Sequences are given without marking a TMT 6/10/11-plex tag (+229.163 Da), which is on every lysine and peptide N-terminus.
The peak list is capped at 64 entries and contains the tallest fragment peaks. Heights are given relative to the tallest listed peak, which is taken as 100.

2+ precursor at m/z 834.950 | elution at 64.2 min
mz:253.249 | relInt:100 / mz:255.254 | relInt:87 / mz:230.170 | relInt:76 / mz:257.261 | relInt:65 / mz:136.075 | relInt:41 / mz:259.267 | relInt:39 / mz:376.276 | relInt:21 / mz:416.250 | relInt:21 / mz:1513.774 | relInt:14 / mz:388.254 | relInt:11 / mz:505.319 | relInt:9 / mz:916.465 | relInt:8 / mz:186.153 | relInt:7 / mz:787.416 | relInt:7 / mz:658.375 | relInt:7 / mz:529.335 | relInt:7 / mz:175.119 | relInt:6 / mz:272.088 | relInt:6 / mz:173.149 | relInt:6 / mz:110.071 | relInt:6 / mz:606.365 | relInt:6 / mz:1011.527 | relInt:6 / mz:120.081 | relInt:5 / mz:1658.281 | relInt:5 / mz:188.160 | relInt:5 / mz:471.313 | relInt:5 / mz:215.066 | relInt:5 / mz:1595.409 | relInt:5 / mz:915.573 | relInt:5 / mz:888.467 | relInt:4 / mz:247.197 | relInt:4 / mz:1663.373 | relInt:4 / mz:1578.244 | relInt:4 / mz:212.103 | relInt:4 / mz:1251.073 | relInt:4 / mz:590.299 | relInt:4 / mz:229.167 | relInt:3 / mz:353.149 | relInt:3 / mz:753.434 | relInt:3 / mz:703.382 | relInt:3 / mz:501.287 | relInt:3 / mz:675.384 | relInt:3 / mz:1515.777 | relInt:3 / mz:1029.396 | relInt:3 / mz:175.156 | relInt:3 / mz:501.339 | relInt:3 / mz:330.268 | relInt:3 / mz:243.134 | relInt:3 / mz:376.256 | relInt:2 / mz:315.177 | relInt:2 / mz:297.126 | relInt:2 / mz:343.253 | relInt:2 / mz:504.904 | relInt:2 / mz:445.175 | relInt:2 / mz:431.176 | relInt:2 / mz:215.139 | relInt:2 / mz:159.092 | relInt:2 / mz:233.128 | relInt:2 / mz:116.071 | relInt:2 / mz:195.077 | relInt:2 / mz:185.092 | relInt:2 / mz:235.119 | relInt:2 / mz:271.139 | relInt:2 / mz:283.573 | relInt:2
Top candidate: WLEEEFTEK (prob. 99%)
Mods: only the fixed ones | Formula: C72[13C]8H119N13[15N]2O23 | Bonds covered: 8 of 8 | Observed mass: 1667.885 Da | Order not shown by the fragments: none
Interpreted peaks:
  230.170 tag ion
  376.276 y1
  416.250 b1
  388.254 a1
  505.319 y2
  916.465 b5
  787.416 b4
  658.375 b3
  529.335 b2
  606.365 y3
  1011.527 y6
  120.081 F immonium
  888.467 a5
  753.434 y4
  501.339 a2
  159.092 W immonium

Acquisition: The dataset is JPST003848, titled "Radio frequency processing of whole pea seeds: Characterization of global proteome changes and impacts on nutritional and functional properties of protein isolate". This sample is of Lathyrus oleraceus subsp. oleraceus origin. Sample conditions: material: seed protein isolate. Protein cleavage by trypsin. Measured on Q Exactive.